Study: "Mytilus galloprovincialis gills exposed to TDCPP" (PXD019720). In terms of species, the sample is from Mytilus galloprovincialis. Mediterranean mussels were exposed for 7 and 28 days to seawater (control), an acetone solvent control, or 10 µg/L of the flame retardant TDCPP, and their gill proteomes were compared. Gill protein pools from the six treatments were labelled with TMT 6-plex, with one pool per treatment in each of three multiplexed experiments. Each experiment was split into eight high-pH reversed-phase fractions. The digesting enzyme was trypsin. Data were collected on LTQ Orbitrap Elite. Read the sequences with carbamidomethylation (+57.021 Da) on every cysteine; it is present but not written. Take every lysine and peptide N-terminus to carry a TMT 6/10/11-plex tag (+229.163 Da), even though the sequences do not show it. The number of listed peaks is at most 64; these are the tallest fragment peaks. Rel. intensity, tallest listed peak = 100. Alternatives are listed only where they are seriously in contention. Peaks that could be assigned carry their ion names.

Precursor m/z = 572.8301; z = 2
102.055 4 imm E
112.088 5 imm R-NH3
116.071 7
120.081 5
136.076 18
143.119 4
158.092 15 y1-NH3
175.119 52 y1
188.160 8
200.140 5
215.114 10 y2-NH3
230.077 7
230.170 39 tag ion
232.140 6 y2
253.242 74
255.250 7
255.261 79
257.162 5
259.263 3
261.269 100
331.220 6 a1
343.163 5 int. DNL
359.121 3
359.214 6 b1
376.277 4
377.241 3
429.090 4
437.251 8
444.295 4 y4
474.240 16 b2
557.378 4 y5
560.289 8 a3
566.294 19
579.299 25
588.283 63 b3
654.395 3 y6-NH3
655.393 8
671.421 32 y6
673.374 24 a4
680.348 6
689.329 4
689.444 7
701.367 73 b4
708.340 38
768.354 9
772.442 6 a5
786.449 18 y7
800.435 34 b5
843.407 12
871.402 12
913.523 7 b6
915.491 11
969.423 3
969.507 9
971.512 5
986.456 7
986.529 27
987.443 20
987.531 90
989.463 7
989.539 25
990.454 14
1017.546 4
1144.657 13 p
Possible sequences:
1) EDNLVLGR 99%
Calculated monoisotopic mass: 1143.6451 Da
Intensity explained: 39%
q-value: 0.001
From protein: Anaphase-promoting complex subunit 4-like WD40 domain-containing protein (MGAL_10B028271, A0A8B6BXY5)